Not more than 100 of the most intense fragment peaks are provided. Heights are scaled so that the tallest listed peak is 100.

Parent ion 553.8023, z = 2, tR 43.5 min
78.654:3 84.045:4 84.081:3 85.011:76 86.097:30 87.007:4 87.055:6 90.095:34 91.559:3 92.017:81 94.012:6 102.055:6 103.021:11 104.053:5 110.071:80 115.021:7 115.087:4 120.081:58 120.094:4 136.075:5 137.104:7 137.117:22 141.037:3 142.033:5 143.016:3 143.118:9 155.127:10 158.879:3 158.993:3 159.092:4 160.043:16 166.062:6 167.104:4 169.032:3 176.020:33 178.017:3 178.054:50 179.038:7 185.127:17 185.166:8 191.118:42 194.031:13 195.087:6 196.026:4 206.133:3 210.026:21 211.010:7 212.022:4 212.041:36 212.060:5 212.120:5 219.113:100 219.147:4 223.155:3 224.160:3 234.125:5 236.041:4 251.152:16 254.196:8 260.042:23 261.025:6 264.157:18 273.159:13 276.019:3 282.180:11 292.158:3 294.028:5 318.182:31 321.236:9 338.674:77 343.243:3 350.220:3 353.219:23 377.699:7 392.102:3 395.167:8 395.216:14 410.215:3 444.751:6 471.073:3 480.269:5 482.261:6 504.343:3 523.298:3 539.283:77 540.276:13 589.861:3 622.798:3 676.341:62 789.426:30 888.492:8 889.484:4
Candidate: FAVLHGEAPR(+10) (almost certain, 99%)
Molecular formula: C44[13C]6H77N11[15N]4O13 | Theoretical neutral mass: 1105.5908 Da | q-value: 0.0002 | From protein: Eukaryotic translation initiation factor 3 subunit B (EIF3B, P55884) | Residues: 577-586 | Observed mass: 1105.590 Da
Ion assignments: immonium E-18 84.045 | immonium L/I 86.097 | immonium E 102.055 | immonium H 110.071 | immonium F 120.081 | y1 185.127 | a2 191.118 | int HG 195.087 | b2 219.113 | int LH-28 223.155 | int LH 251.152 | y2 282.180 | b3 318.182 | y6^2+ 338.674 | int VLH 350.220 | y3 353.219 | b7^2+ 377.699 | int HGEA 395.167 | y7^2+ 395.216 | y8^2+ 444.751 | y9^2+ 480.269 | y4 482.261 | y5 539.283 | y6 676.341 | y7 789.426 | y8 888.492

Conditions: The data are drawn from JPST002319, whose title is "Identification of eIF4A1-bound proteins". Organism of origin: Homo sapiens. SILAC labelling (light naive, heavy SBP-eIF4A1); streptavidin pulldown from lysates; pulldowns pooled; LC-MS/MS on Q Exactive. Sample details: strain: HEK293; material: cells; extract: streptavidin pulldown; silac mix: light naive cells vs heavy SBP-tagged eIF4A1-expressing cells. Cleaved with trypsin. The instrument in this experiment was Q Exactive.